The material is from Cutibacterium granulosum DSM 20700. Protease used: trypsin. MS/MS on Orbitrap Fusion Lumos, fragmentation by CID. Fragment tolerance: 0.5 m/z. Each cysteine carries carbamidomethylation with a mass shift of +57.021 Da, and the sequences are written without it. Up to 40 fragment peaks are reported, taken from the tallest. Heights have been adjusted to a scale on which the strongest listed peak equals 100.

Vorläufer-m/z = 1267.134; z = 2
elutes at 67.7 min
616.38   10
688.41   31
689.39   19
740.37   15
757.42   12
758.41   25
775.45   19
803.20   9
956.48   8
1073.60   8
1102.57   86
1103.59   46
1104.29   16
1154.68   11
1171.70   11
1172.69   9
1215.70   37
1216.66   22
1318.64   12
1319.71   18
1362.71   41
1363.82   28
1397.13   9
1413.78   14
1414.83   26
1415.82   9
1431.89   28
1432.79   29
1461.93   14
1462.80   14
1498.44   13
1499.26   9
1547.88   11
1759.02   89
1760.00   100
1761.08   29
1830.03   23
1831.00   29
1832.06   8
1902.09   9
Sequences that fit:
  AQTFNAAAPSLVFLPTTDPTNNDK (highly likely)
Modified residues: none | Formula: C112H173N29O38 | Calculated monoisotopic mass: 2532.2496 Da | Intensity explained: 81% | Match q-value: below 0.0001 | Order not shown by the fragments: A1-A7, P9-L11, P15-D18, P19-K24
Annotation:
  616.38 b6-NH3
  688.41 y6
  757.42 b8-H2O
  758.41 b8-NH3
  775.45 b8
  1102.57 y10
  1103.59 y10 13C
  1154.68 b12-NH3
  1171.70 b12
  1172.69 b12 13C
  1215.70 y11
  1216.66 y11 13C
  1318.64 b13
  1362.71 y12
  1363.82 y12 13C
  1413.78 b14-H2O
  1414.83 b14-NH3
  1415.82 b14-NH3 13C
  1431.89 b14
  1432.79 b14 13C
  1461.93 y13
  1462.80 y13 13C
  1759.02 y16
  1760.00 y16 13C
  1830.03 y17
  1831.00 y17 13C